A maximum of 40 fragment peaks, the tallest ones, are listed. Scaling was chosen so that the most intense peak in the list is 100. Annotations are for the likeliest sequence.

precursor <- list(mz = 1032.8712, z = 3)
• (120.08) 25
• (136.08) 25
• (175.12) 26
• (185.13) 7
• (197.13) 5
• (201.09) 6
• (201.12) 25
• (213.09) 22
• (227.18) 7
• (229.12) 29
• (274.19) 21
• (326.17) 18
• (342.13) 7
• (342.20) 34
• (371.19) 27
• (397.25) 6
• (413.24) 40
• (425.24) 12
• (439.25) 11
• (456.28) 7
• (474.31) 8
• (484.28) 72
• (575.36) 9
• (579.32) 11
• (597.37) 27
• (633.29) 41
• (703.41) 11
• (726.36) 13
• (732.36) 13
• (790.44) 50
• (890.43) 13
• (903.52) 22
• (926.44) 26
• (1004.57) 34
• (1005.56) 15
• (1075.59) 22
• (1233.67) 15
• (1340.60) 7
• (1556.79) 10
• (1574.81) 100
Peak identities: 175.12 [y1 +R] | 274.19 [y2 +V] | 474.31 [y4 +TV] | 575.36 [y5 +T] | 703.41 [y6 +Q] | 790.44 [y7 +S] | 903.52 [y8 +L] | 1004.57 [y9 +T] | 1233.67 [y12 +GTA] | 1574.81 [y15 +PDE] | 229.12 [b2 +DI] | 342.20 [b3 +L] | 413.24 [b4 +A] | 484.28 [b5 +A] | 597.37 [b6 +L] | 1556.79 [y15-H2O] | 201.12 [a2] | 456.28 [a5] | 185.13 [LA internal] | 201.09 [AE internal] | 213.09 [PD internal] | 227.18 [IL internal] | 326.17 [LPD internal] | 342.13 [PDE internal] | 425.24 [PDIV internal] | 439.25 [LPDI internal]
Peptide candidates:
* DILAALPDIVTAEEAPDEGTATLSQTTVVR [0.98]
Formula: C133H222N34O50; Calculated mass: 3095.5874 Da; Mass error: +1.4 ppm; Matched intensity: 72%; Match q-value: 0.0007; Protein's organism: Trypanosoma brucei; Measured neutral mass: 3095.592 Da; Order taken from the database: D1-I2, P7-A15, P16-E18, G19-A21, T27-V28

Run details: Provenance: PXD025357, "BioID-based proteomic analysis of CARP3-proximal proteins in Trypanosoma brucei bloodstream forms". In terms of species, the sample is from Trypanosoma brucei. Experimental condition: material: cells; time: bloodstream form. The enzyme used for digestion was trypsin. MS/MS acquired on Q Exactive. Note that fragments of known charge are reported as if singly charged.